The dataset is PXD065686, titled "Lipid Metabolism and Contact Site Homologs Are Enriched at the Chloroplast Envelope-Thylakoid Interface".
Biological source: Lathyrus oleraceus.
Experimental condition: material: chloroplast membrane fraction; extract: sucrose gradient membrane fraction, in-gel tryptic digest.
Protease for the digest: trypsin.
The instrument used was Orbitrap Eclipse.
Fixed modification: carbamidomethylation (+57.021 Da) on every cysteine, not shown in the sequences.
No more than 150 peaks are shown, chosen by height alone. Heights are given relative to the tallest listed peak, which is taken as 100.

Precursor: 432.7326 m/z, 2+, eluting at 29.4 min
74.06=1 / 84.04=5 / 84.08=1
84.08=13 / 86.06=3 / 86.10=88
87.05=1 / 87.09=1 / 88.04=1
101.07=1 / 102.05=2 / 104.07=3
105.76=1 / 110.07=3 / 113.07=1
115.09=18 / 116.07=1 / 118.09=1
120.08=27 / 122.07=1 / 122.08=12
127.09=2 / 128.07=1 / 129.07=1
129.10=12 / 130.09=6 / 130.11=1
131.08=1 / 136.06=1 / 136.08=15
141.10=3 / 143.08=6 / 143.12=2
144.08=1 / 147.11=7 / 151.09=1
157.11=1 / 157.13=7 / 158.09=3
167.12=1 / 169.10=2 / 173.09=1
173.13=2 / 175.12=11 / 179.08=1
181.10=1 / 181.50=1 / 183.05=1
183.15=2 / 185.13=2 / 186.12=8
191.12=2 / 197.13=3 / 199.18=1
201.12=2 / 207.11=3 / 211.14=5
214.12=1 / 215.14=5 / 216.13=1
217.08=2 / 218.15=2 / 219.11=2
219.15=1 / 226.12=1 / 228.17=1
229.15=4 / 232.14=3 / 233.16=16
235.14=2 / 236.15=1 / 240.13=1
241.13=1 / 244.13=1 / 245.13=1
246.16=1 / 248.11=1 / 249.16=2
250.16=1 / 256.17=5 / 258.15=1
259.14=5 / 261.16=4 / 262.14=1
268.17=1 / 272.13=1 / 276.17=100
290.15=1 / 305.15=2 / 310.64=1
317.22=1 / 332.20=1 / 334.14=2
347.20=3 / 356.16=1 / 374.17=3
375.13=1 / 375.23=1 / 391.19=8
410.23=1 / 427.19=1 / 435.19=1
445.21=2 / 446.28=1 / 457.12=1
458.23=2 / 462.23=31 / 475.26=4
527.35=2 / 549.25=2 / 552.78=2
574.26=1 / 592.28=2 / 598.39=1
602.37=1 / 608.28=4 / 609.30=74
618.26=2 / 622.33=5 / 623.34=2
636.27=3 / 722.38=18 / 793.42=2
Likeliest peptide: AAIFADTR
Reliability: 99%
Modifications: none
Elemental formula: C38H61N11O12
Monoisotopic mass: 863.4501 Da
Matched intensity: 68%
Bonds covered: 7 of 7
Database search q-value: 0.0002
Peaks accounted for:
175.12: y1
276.17: y2
391.19: y3
462.23: y4
609.30: y5
305.15: y5²⁺
722.38: y6
793.42: y7
143.08: b2
256.17: b3
157.11: y1-H2O
158.09: y1-NH3
258.15: y2-H2O
259.14: y2-NH3
374.17: y3-NH3
445.21: y4-NH3
592.28: y5-NH3
115.09: a2
228.17: a3
157.13: internal-AI-CO
185.13: internal-AI
191.12: internal-FA-CO
217.08: internal-DT
219.11: internal-FA
233.16: internal-IF-CO
261.16: internal-IF
332.20: internal-AIF
334.14: internal-FAD
74.06: imm T
86.10: imm L/I
88.04: imm D
120.08: imm F